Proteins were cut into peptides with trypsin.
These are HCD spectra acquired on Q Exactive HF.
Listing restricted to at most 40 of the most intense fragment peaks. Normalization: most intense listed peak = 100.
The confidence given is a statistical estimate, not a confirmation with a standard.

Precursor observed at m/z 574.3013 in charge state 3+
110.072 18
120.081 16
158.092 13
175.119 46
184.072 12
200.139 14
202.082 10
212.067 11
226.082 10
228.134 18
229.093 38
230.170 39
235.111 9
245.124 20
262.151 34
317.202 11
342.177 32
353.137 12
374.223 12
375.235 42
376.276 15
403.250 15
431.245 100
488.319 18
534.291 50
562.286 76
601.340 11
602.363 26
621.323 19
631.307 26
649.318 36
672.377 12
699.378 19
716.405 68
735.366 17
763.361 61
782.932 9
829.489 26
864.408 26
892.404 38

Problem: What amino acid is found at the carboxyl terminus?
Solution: R, that is, arginine.

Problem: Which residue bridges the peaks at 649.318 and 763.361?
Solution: Observed difference: 114.043. Matching residue: asparagine (N). Residue mass: 114.043.

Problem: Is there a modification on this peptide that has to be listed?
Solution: Yes, list a TMT 6/10/11-plex tag on the N-terminus.

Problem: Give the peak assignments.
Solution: b3 at 431.245; b4 at 562.286; y6 at 716.405; b6 at 763.361; a4 at 534.291; y1 at 175.119; y3 at 375.235; tag ion at 230.170; b7 at 892.404; int(NN) at 229.093; b5 at 649.318; y2 at 262.151; int(LNN) at 342.177; y7 at 829.489; b5-H2O at 631.307; a7 at 864.408; y5 at 602.363; y2-NH3 at 245.124; a5 at 621.323; y6-NH3 at 699.378; int(LN) at 228.134; y4 at 488.319; a6 at 735.366; a3 at 403.250; int(LN-CO) at 200.139; y1-NH3 at 158.092; b2 at 374.223; int(SN-H2O) at 184.072; b1 at 317.202; int(SN) at 202.082

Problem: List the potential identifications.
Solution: [+229.1629]-SGGMSNELNNIISR (confident, 99%)

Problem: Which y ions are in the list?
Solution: y1, y2, y3, y4, y5, y6 and y7.